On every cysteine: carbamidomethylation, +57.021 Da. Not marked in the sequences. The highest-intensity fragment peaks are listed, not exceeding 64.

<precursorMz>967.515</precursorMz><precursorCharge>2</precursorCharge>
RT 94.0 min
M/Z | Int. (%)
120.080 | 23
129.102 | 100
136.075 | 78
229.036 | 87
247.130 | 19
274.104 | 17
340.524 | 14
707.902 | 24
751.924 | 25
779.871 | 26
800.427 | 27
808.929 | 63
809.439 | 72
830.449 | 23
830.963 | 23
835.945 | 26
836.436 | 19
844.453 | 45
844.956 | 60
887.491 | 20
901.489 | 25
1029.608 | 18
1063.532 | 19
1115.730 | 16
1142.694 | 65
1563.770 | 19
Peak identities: 120.080 [imm(F)]; 247.130 [y2]; 274.104 [internal-ASD]; 707.902 [b12++]; 800.427 [b14-NH3++]; 808.929 [b14++]; 830.449 [y15-NH3++]; 835.945 [b15-NH3++]; 844.453 [b15++]; 844.956 [b15++ iso1]; 1029.608 [b8]; 1142.694 [b9]; 1563.770 [y14]
Ranking:
  KEIFLRELISNASDALD, high, 90%
Chemical formula: C85H140N22O29; Theoretical neutral mass: 1933.0157 Da; Cleavages seen: 6 of 16; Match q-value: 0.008; Precursor neutral mass: 1933.015 Da; Residues the ladder does not order: K1-I3, F4-L8, S10-A12, S13-D14, L16-D17

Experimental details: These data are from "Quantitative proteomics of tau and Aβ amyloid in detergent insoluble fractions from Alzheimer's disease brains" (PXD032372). The biological source of the sample is Homo sapiens. Digestion enzyme: Lys-N. The fragmentation method was HCD, and the measurements were made on Orbitrap Eclipse.